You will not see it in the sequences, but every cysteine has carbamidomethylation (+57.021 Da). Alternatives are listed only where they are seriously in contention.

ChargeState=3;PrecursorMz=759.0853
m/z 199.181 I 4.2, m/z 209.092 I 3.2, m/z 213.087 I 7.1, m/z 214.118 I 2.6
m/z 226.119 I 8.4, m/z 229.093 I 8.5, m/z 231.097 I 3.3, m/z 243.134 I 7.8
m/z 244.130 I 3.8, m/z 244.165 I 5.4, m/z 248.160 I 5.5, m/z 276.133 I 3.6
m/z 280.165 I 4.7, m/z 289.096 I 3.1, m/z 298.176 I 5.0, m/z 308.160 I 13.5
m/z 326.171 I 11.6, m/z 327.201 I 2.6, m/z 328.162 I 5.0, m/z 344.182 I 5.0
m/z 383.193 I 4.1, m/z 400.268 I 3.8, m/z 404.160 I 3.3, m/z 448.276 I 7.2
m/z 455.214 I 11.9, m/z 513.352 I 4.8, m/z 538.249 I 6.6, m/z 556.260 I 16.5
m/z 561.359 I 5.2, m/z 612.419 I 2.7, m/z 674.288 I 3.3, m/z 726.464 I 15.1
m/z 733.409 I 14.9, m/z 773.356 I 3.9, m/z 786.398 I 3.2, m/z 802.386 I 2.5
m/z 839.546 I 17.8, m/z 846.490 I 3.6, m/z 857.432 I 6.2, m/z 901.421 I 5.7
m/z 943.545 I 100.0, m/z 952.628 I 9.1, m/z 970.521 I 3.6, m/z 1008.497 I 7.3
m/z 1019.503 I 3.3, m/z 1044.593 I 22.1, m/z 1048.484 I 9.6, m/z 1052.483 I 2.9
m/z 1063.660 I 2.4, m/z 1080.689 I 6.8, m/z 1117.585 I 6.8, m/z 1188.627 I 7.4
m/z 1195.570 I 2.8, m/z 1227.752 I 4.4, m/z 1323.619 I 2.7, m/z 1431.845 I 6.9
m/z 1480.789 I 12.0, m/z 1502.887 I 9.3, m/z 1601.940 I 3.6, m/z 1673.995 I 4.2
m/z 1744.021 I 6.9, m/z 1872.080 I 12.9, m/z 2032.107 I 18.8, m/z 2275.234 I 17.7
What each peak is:
244.165,y2
400.268,y3
513.352,y4
612.419,y5
726.464,y6
839.546,y7
952.628,y8
1080.689,y9
1227.752,y10
1431.845,y12
1502.887,y13
1601.940,y14
1744.021,y16
1872.080,y18
244.130,b2
404.160,b3
231.097,b4++
674.288,b7
773.356,b8
901.421,b10
1048.484,b11
1195.570,b12
1323.619,b13
2032.107,b19
1063.660,y9-NH3
226.119,b2-H2O
2275.234,precursor
214.118,int AAA
276.133,int AGF
289.096,int CGA
327.201,int LNV
Potential peptides:
* DKCGAAAVAGFFQILNVLRPK [very strong]
PTMs: only the fixed ones
Theoretical neutral mass: 2274.2307 Da
Precursor mass error: +1.5 ppm
Cleavages seen: 17 of 20
Protein match: Cytosol aminopeptidase domain-containing protein (NEMVEDRAFT_v1g189660, A7SGM8)
Observed mass: 2274.234 Da
Residues whose order the peaks leave open: D1-K2, P20-K21

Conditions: The origin of the sample is Nematostella vectensis. Proteins were digested with trypsin. The mass spectrometer used for acquisition was Q Exactive. Fragments with a clear isotope pattern were recalculated as singly charged ions.